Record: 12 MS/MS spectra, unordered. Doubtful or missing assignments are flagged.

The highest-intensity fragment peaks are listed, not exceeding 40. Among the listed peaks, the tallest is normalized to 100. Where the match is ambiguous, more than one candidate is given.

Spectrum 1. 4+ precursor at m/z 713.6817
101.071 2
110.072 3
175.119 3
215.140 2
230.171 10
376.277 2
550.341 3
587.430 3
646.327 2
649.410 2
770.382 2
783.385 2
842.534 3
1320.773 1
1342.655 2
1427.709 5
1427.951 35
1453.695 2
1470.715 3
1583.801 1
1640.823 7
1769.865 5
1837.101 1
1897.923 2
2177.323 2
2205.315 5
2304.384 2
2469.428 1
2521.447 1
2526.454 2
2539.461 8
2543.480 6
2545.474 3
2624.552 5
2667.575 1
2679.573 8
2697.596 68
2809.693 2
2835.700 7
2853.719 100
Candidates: no reliable match

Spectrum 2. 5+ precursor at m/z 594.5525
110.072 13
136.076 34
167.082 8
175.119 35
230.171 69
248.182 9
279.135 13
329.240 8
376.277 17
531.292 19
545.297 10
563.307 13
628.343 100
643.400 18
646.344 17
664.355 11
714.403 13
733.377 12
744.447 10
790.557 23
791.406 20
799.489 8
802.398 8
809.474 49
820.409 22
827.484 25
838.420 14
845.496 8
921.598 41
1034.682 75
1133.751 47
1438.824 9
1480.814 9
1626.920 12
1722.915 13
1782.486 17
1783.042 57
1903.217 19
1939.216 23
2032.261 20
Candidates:
- (+229.16)-MTTTSSVEGK(+229.16)QNLVIMGK(+229.16)K(+229.16) | high, 99%
Modified residues: a TMT 6/10/11-plex tag on the N-terminus, a TMT 6/10/11-plex tag on K10, a TMT 6/10/11-plex tag on K18 and a TMT 6/10/11-plex tag on K19 | Theoretical neutral mass: 2967.7272 Da | Precursor mass error: -0.4 ppm | Residues the ladder does not order: M1-T3, G9-K10, Q11-N12, G17-K18
Peak identities: [(230.17, "whole tag"), (376.28, "y1"), (545.30, "b3-H2O"), (563.31, "b3"), (643.40, "internal-VEGK(+229.16)"), (646.34, "b4-H2O"), (664.36, "b4"), (733.38, "b5-H2O"), (790.56, "y3"), (820.41, "b6-H2O"), (838.42, "b6"), (921.60, "y4"), (1034.68, "y5"), (1133.75, "y6"), (1480.81, "b10"), (1722.92, "b12"), (1903.22, "y11"), (2032.26, "y12")]

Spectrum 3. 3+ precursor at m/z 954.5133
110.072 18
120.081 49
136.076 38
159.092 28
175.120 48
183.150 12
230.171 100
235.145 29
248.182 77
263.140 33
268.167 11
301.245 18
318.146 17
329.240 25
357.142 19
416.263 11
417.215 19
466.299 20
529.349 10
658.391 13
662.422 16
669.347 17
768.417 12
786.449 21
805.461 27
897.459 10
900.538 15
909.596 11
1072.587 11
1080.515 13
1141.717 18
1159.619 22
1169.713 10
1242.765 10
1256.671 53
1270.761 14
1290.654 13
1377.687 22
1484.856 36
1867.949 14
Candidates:
- (+229.16)-VSELFGGC(+57.02)C(+57.02)RPGGGPAVGGTLK(+229.16)AR | fairly high, 85%
Modified residues: a TMT 6/10/11-plex tag on the N-terminus, carbamidomethylation on C8, carbamidomethylation on C9 and a TMT 6/10/11-plex tag on K22 | Theoretical neutral mass: 2860.5206 Da | Precursor mass error: -0.9 ppm | Residues the ladder does not order: E3-L4, G6-V17, G18-A23
Peak identities: [(120.08, "F immonium"), (175.12, "y1"), (230.17, "whole tag"), (268.17, "internal-PAV"), (301.25, "a1"), (329.24, "b1"), (416.26, "b2"), (466.30, "y7 2+"), (658.39, "b4"), (805.46, "b5"), (1377.69, "b10-H2O")]

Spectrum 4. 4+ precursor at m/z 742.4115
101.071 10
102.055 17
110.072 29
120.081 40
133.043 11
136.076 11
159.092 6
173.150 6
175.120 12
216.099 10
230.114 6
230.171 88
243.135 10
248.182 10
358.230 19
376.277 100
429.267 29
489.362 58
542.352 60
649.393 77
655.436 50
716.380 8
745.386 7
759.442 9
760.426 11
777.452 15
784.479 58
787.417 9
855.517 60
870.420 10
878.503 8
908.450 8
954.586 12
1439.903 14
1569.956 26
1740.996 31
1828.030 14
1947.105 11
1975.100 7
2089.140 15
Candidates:
- (+229.16)-QALLEAVAGK(+229.16)EGDSFNTQC(+57.02)LK(+229.16) | high, 99%
Modified residues: a TMT 6/10/11-plex tag on the N-terminus, a TMT 6/10/11-plex tag on K10, carbamidomethylation on C19 and a TMT 6/10/11-plex tag on K21 | Theoretical neutral mass: 2965.6151 Da | Precursor mass error: +0.6 ppm | Residues the ladder does not order: A8-K10, E11-D13
Peak identities: [(101.07, "Q immonium"), (102.06, "E immonium"), (120.08, "F immonium"), (133.04, "C(cam) immonium"), (216.10, "internal-NT"), (230.11, "internal-TQ"), (230.17, "whole tag"), (243.14, "internal-LE"), (358.23, "b1"), (376.28, "y1"), (429.27, "b2"), (489.36, "y2"), (542.35, "b3"), (649.39, "y3"), (655.44, "b4"), (759.44, "y4-H2O"), (760.43, "y4-NH3"), (777.45, "y4"), (784.48, "b5"), (855.52, "b6"), (878.50, "y5"), (954.59, "b7"), (1439.90, "b10"), (1741.00, "b13"), (1828.03, "b14"), (1947.11, "a15"), (1975.10, "b15"), (2089.14, "b16")]

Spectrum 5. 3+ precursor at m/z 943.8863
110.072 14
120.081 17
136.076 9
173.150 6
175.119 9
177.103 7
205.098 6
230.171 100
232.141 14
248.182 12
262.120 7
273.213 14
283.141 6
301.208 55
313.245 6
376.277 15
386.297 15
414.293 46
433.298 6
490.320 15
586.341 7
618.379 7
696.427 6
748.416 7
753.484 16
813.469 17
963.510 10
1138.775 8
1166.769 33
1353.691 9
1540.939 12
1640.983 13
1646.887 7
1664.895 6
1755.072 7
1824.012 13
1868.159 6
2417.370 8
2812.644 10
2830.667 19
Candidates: no peptide assigned

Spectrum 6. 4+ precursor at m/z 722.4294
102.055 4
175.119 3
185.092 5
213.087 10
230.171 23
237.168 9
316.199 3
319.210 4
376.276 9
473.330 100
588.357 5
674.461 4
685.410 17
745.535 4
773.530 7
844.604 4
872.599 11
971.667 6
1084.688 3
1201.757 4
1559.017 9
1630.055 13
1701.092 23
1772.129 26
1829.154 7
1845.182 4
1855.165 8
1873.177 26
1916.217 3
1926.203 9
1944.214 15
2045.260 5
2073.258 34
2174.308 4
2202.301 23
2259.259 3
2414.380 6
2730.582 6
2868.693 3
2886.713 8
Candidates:
- (+229.16)-SK(+229.16)VVVTEK(+229.16)AAATAEEPDPK(+229.16) | high, 99%
Modified residues: a TMT 6/10/11-plex tag on the N-terminus, a TMT 6/10/11-plex tag on K2, a TMT 6/10/11-plex tag on K8 and a TMT 6/10/11-plex tag on K19 | Theoretical neutral mass: 2885.6885 Da | Precursor mass error: -0.0 ppm | Residues the ladder does not order: S1-K2, T6-E7
Peak identities: [(102.06, "E immonium"), (185.09, "internal-PD-CO"), (213.09, "internal-PD"), (230.17, "whole tag"), (237.17, "y2 2+"), (376.28, "y1"), (473.33, "y2"), (588.36, "y3"), (674.46, "b2"), (685.41, "y4"), (745.54, "a3"), (773.53, "b3"), (844.60, "a4"), (872.60, "b4"), (971.67, "b5"), (1201.76, "b7"), (1559.02, "b8"), (1630.06, "b9"), (1701.09, "b10"), (1772.13, "b11"), (1845.18, "a12"), (1855.17, "b12-H2O"), (1873.18, "b12"), (1916.22, "a13"), (1926.20, "b13-H2O"), (1944.21, "b13"), (2045.26, "a14"), (2073.26, "b14"), (2174.31, "a15"), (2202.30, "b15"), (2414.38, "b17"), (2886.71, "parent")]

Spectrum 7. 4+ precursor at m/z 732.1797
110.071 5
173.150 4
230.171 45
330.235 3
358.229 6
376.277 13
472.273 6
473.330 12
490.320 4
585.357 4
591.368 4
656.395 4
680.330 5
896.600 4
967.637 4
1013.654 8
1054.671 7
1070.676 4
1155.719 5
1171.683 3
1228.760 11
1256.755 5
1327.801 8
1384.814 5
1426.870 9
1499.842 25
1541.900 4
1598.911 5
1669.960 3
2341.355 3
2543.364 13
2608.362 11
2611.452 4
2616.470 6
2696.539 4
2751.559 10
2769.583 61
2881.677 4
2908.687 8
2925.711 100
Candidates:
- (+229.16)-QNIAK(+229.16)GWQDVTATSAYK(+229.16)K(+229.16) | high, 99%
Modified residues: a TMT 6/10/11-plex tag on the N-terminus, a TMT 6/10/11-plex tag on K5, a TMT 6/10/11-plex tag on K17 and a TMT 6/10/11-plex tag on K18 | Theoretical neutral mass: 2924.6895 Da | Precursor mass error: +0.1 ppm | Residues the ladder does not order: T11-A12, Y16-K17
Peak identities: [(230.17, "whole tag"), (330.24, "a1"), (358.23, "b1"), (376.28, "y1"), (472.27, "b2"), (585.36, "b3"), (656.40, "b4"), (896.60, "y3"), (967.64, "y4"), (1013.65, "b5"), (1054.67, "y5"), (1070.68, "b6"), (1155.72, "y6"), (1228.76, "a7"), (1256.76, "b7"), (1327.80, "y8"), (1384.81, "b8"), (1426.87, "y9"), (1499.84, "b9"), (1541.90, "y10"), (1598.91, "b10"), (1669.96, "y11"), (2341.36, "y15"), (2925.71, "parent")]

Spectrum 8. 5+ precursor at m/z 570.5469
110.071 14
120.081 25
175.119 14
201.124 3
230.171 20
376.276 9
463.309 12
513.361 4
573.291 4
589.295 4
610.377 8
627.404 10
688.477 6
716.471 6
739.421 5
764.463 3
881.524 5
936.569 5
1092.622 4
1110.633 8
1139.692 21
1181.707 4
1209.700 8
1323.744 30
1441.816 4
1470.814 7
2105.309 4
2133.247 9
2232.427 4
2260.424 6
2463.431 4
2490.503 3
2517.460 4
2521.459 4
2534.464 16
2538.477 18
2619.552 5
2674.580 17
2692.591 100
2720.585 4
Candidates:
- (+229.16)-EK(+229.16)PTFGK(+229.16)LSINK(+229.16)PTSER | medium, 80%
Peak identities: [(120.08, "F immonium"), (175.12, "y1"), (230.17, "whole tag"), (589.30, "y5"), (688.48, "a2"), (716.47, "b2"), (2133.25, "y15"), (2232.43, "a12"), (2260.42, "b12"), (2490.50, "y16"), (2674.58, "b16")]

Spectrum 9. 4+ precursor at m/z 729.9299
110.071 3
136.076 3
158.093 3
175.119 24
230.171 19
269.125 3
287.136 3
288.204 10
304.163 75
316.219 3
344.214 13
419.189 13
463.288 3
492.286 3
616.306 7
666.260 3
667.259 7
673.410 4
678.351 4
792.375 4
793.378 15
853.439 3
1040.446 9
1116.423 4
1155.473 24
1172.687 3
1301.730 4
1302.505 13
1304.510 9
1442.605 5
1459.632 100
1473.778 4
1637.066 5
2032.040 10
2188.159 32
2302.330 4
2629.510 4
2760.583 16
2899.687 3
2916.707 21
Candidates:
- (+229.16)-QETHQQLADK(+229.16)K(+229.16)GLHVVEIR | fairly high, 90%
Modified residues: a TMT 6/10/11-plex tag on the N-terminus, a TMT 6/10/11-plex tag on K10 and a TMT 6/10/11-plex tag on K11 | Theoretical neutral mass: 2915.6914 Da | Precursor mass error: -0.3 ppm | Residues the ladder does not order: Q1-Q5, Q6-D9, K10-H14, V15-E17
Peak identities: [(110.07, "H immonium"), (158.09, "y1-NH3"), (175.12, "y1"), (230.17, "whole tag"), (288.20, "y2"), (853.44, "b5"), (1637.07, "y10"), (2302.33, "b14"), (2629.51, "b17"), (2916.71, "parent")]

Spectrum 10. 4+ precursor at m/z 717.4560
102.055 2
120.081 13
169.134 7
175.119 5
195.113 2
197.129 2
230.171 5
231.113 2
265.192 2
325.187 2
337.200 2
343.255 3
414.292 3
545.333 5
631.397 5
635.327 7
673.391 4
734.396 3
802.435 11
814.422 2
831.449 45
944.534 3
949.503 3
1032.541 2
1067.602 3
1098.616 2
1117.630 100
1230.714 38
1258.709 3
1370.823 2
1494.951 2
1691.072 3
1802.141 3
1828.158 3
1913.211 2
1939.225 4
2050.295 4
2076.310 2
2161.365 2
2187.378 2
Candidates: no peptide assigned

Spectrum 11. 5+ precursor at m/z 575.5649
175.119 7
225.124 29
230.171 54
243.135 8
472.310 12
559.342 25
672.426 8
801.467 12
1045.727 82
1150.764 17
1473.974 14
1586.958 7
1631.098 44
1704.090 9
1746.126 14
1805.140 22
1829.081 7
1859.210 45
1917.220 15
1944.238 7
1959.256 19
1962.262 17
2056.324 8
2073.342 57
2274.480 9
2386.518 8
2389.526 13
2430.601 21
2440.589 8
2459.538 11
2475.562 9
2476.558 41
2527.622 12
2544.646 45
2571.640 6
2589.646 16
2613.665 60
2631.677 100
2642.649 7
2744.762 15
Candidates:
- (+229.16)-GVEK(+229.16)NK(+229.16)PVFYPK(+229.16)PPK(+229.16) | low, 40%
Peak identities: [(230.17, "whole tag"), (672.43, "b6 2+")]

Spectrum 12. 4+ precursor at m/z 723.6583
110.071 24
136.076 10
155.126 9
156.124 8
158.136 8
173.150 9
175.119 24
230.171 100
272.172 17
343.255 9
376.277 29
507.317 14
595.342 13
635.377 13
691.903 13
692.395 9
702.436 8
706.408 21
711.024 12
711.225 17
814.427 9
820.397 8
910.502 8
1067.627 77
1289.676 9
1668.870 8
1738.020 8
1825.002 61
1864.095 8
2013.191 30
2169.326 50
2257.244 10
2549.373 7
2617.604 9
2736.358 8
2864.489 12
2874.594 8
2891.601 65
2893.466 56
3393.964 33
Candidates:
- (+229.16)-LHDK(+229.16)DPEK(+229.16)AAATYEQMK(+229.16) | fairly high, 90%
Modified residues: a TMT 6/10/11-plex tag on the N-terminus, a TMT 6/10/11-plex tag on K4, a TMT 6/10/11-plex tag on K8 and a TMT 6/10/11-plex tag on K17 | Theoretical neutral mass: 2890.6034 Da | Precursor mass error: +0.2 ppm | Residues the ladder does not order: H2-D3, K4-D5, P6-A11, T12-E14
Peak identities: [(110.07, "H immonium"), (136.08, "Y immonium"), (230.17, "whole tag"), (343.26, "b1"), (376.28, "y1"), (507.32, "y2"), (595.34, "b3"), (635.38, "y3"), (1067.63, "b5"), (1825.00, "y12"), (1864.10, "b11"), (2257.24, "b14"), (2549.37, "y16"), (2891.60, "parent")]

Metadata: Organism: Homo sapiens. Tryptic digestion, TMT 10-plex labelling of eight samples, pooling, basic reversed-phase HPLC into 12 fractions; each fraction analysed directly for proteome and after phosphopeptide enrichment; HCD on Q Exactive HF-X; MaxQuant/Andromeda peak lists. Enzyme: trypsin. MS used: Q Exactive HF-X. Fragment m/z values are singly charged equivalents where a charge could be assigned, and as recorded otherwise.